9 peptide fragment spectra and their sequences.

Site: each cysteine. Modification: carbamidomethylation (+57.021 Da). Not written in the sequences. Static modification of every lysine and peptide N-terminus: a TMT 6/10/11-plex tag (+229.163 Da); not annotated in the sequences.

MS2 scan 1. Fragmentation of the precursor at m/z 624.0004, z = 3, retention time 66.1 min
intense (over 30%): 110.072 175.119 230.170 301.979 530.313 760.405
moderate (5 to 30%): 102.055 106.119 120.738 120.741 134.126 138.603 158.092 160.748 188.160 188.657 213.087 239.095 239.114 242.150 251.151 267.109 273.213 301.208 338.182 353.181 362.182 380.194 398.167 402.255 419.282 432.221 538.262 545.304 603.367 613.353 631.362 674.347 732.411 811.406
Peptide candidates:
* ATQTEVSLHELQER, 99%
Fragment assignments:
| m/z | ion |
|---|---|
| 110.072 | immonium H |
| 230.170 | cleaved tag |
| 175.119 | y_1 |
| 530.313 | b_3 |
| 760.405 | b_5 |
| 402.255 | b_2 |
| 301.208 | b_1 |
| 267.109 | int HE |
| 631.362 | b_4 |
| 545.304 | y_4 |
| 674.347 | y_5 |
| 732.411 | a_5 |
| 613.353 | b_4-H2O |
| 338.182 | int SLH |
| 603.367 | a_4 |
| 380.194 | int LHE |
| 811.406 | y_6 |
| 239.114 | int HE-CO |
| 273.213 | a_1 |
| 251.151 | int LH |
| 362.182 | int LHE-H2O |
| 432.221 | y_3 |
| 242.150 | int LQ |
| 102.055 | immonium E |
| 158.092 | y_1-NH3 |

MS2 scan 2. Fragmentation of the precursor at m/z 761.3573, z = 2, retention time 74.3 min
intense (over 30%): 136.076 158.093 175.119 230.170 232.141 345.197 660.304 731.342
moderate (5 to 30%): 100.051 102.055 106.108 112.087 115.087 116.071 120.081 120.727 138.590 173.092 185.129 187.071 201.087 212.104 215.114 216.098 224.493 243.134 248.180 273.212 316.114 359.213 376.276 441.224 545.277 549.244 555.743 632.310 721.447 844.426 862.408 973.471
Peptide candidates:
* DAEDALEAMDGR, 99%
Fragment assignments:
| m/z | ion |
|---|---|
| 232.141 | y_2 |
| 660.304 | b_4 |
| 230.170 | cleaved tag |
| 731.342 | b_5 |
| 175.119 | y_1 |
| 158.093 | y_1-NH3 |
| 345.197 | b_1 |
| 632.310 | a_4 |
| 316.114 | int AED |
| 215.114 | y_2-NH3 |
| 549.244 | y_5 |
| 973.471 | b_7 |
| 844.426 | b_6 |
| 173.092 | int AE-CO |
| 862.408 | y_8 |
| 187.071 | int DA |
| 201.087 | int AE |
| 112.087 | immonium R-NH3 |
| 545.277 | b_3 |
| 185.129 | int AL |
| 102.055 | immonium E |
| 243.134 | int LE |

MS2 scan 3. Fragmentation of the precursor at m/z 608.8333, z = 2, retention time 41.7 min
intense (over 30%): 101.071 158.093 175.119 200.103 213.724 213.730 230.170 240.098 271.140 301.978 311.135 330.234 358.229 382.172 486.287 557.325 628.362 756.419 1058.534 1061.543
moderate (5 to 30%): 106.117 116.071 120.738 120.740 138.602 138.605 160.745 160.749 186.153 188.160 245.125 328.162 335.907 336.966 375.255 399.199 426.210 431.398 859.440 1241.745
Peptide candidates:
* QQAAQQASR, 99%
Fragment assignments:
| m/z | ion |
|---|---|
| 230.170 | cleaved tag |
| 175.119 | y_1 |
| 557.325 | b_3 |
| 628.362 | b_4 |
| 486.287 | b_2 |
| 358.229 | b_1 |
| 101.071 | immonium Q |
| 756.419 | b_5 |
| 271.140 | int QAA |
| 158.093 | y_1-NH3 |
| 330.234 | a_1 |
| 245.125 | y_2-NH3 |
| 328.162 | int AQQ |
| 399.199 | int QAAQ |
| 859.440 | y_8 |

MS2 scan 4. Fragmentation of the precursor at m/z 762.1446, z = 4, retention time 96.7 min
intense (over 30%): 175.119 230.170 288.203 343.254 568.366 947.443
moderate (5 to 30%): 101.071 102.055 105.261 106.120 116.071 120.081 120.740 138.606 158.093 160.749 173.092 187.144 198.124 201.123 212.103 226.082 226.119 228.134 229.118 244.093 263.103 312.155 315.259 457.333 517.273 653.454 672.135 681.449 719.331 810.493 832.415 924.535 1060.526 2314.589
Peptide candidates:
* IPQIENLGATLDQFDTIDLSDNDLR, 99%
Fragment assignments:
| m/z | ion |
|---|---|
| 288.203 | y_2 |
| 568.366 | b_3 |
| 343.254 | b_1 |
| 230.170 | cleaved tag |
| 947.443 | y_8 |
| 175.119 | y_1 |
| 924.535 | b_6 |
| 517.273 | y_4 |
| 226.119 | int PQ |
| 315.259 | a_1 |
| 120.081 | immonium F |
| 681.449 | b_4 |
| 719.331 | y_6 |
| 244.093 | int EN |
| 810.493 | b_5 |
| 201.123 | int LS |
| 832.415 | y_7 |
| 229.118 | int LD |
| 653.454 | a_4 |
| 226.082 | int EN-H2O |
| 102.055 | immonium E |
| 158.093 | y_1-NH3 |
| 173.092 | int AT |
| 101.071 | immonium Q |
| 228.134 | int NL |
| 263.103 | int FD |
| 198.124 | int PQ-CO |
| 1060.526 | y_9 |

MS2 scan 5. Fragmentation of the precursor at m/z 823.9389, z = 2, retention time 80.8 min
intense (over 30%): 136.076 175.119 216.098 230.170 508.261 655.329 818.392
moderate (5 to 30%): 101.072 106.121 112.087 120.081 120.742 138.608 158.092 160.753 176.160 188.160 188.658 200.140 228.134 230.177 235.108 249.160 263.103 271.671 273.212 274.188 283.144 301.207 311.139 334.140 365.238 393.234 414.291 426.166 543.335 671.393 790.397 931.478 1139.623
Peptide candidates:
* YDFYLVSQQVR, 99%
Fragment assignments:
| m/z | ion |
|---|---|
| 230.170 | cleaved tag |
| 508.261 | b_2 |
| 136.076 | immonium Y |
| 175.119 | y_1 |
| 655.329 | b_3 |
| 818.392 | b_4 |
| 216.098 | int SQ |
| 120.081 | immonium F |
| 931.478 | b_5 |
| 263.103 | int DF |
| 158.092 | y_1-NH3 |
| 790.397 | a_4 |
| 311.139 | int FY |
| 101.072 | immonium Q |
| 235.108 | int DF-CO |
| 426.166 | int DFY |
| 200.140 | int QV-CO |
| 283.144 | int FY-CO |
| 112.087 | immonium R-NH3 |
| 228.134 | int QV |
| 274.188 | y_2 |
| 393.234 | b_1 |
| 1139.623 | y_9 |
| 365.238 | a_1 |

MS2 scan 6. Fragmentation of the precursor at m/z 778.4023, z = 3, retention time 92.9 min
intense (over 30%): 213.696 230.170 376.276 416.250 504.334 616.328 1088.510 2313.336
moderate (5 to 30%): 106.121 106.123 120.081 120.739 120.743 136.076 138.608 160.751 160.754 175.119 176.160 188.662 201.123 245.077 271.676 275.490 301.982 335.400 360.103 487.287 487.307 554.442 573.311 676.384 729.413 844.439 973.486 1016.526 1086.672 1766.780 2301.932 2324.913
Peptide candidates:
* WAEIDEDVIEDLGDQK, 99%
Fragment assignments:
| m/z | ion |
|---|---|
| 230.170 | cleaved tag |
| 1088.510 | b_7 |
| 616.328 | b_3 |
| 376.276 | y_1 |
| 504.334 | y_2 |
| 416.250 | b_1 |
| 729.413 | b_4 |
| 844.439 | b_5 |
| 487.287 | b_2 |
| 360.103 | int DED |
| 487.307 | y_2-NH3 |
| 676.384 | y_4 |
| 973.486 | b_6 |

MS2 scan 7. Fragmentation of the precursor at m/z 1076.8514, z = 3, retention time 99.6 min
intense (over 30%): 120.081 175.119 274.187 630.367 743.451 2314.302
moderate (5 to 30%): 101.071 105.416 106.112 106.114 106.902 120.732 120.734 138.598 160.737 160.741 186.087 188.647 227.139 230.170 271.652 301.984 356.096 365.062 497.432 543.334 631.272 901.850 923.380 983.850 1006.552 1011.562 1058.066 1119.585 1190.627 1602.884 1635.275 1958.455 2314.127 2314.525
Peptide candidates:
* IAESLFDNAMLGAGQLASTSVGMCDADVR, 90%
Fragment assignments:
| m/z | ion |
|---|---|
| 274.187 | y_2 |
| 175.119 | y_1 |
| 630.367 | b_4 |
| 120.081 | immonium F |
| 743.451 | b_5 |
| 543.334 | b_3 |
| 186.087 | int NA |
| 1119.585 | b_8 |
| 101.071 | immonium Q |
| 230.170 | cleaved tag |
| 1190.627 | b_9 |
| 923.380 | y_8 |

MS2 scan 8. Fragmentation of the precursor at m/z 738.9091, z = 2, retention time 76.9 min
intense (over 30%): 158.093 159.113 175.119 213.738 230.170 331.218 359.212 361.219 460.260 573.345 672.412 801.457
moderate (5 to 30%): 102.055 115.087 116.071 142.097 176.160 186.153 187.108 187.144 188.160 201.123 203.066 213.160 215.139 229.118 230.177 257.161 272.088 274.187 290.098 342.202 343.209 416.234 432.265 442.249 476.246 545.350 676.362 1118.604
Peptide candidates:
* ETIVEISDSVR, 99%
Fragment assignments:
| m/z | ion |
|---|---|
| 175.119 | y_1 |
| 361.219 | y_3 |
| 230.170 | cleaved tag |
| 460.260 | b_2 |
| 573.345 | b_3 |
| 801.457 | b_5 |
| 359.212 | b_1 |
| 672.412 | b_4 |
| 159.113 | int SV-CO |
| 331.218 | a_1 |
| 158.093 | y_1-NH3 |
| 215.139 | int TI |
| 229.118 | int VE |
| 257.161 | y_2-NH3 |
| 274.187 | y_2 |
| 432.265 | a_2 |
| 545.350 | a_3 |
| 676.362 | y_6 |
| 187.108 | int SV |
| 102.055 | immonium E |
| 187.144 | int TI-CO |
| 272.088 | int SDS-H2O |
| 1118.604 | y_10 |
| 343.209 | y_3-H2O |
| 201.123 | int IS |
| 442.249 | b_2-H2O |
| 290.098 | int SDS |
| 203.066 | int SD |
| 476.246 | y_4 |
| 213.160 | int IV |
| 342.202 | int IVE |

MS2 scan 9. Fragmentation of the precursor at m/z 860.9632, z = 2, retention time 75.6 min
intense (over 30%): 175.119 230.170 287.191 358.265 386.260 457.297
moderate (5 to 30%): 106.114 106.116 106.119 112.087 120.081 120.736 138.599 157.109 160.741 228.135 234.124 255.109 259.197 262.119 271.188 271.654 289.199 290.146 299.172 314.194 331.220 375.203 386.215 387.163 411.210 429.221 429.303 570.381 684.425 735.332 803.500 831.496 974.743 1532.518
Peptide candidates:
* GVAINFITDDDRR, 99%
Fragment assignments:
| m/z | ion |
|---|---|
| 175.119 | y_1 |
| 386.260 | b_2 |
| 457.297 | b_3 |
| 230.170 | cleaved tag |
| 287.191 | b_1 |
| 358.265 | a_2 |
| 684.425 | b_5 |
| 314.194 | y_2-NH3 |
| 831.496 | b_6 |
| 331.220 | y_2 |
| 570.381 | b_4 |
| 259.197 | a_1 |
| 112.087 | immonium R-NH3 |
| 157.109 | y_1-H2O |
| 228.135 | int IN |
| 299.172 | int AIN |
| 429.303 | a_3 |
| 803.500 | a_6 |
| 234.124 | int NF-CO |
| 262.119 | int NF |
| 429.221 | y_3-NH3 |
| 120.081 | immonium F |
| 375.203 | int INF |
| 387.163 | int DDR |

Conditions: The biological source of the sample is Drosophila melanogaster. Recorded for this sample: material: whole embryos; time: 3-5 h after egg laying (post-MZT); extract: iPOND streptavidin pull-down of EdU-labelled nascent chromatin; multiplexed conditions: EdU pulse and thymidine chase replicates. Digested with trypsin. Fragmentation was carried out by HCD.